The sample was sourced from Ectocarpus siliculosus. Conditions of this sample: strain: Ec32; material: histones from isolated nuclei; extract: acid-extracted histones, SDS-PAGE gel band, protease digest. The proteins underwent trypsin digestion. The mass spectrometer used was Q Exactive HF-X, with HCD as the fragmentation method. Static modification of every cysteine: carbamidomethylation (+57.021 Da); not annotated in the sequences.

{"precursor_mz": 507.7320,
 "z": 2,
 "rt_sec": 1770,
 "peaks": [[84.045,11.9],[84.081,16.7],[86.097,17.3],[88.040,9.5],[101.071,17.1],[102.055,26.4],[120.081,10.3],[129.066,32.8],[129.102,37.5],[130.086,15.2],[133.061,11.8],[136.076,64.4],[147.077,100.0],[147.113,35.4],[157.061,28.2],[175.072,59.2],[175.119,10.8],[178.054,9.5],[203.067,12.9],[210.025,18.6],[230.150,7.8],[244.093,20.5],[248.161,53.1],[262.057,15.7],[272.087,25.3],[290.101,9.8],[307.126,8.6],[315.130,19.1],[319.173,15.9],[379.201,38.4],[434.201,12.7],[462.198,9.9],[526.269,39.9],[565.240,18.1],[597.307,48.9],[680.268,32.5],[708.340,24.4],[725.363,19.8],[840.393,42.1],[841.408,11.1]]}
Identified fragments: {"147.08": "a2", "175.07": "b2", "248.16": "y2", "597.31": "y5", "840.39": "y7", "526.27": "y4", "379.20": "y3", "129.10": "y1-H2O", "147.11": "y1", "157.06": "b2-H2O", "272.09": "b3-H2O", "708.34": "y6-NH3", "244.09": "internal DQ", "725.36": "y6", "315.13": "internal DQA", "101.07": "Imm-Q", "84.08": "Imm-K-NH3", "130.09": "y1-NH3", "203.07": "internal SD", "84.05": "Imm-Q-NH3", "120.08": "Imm-F", "462.20": "internal DQAF", "290.10": "b3", "88.04": "Imm-D", "230.15": "y2-H2O"}
Best hit: SSDQAFMTK (99%)
Calculated mass: 1013.4488 Da; Protein: Extrinsic protein in photosystem II (Esi_0099_0089, D8LUC2); Residues: 108-116; Species: Ectocarpus siliculosus; Observed mass: 1013.449 Da; Stretches of unproven order: none
Apparently also in the isolation window: DGYDMDGSR (2+, m/z 508.19): y1 175.12, y3 319.17, y4 434.20, y5 565.24, y6 680.27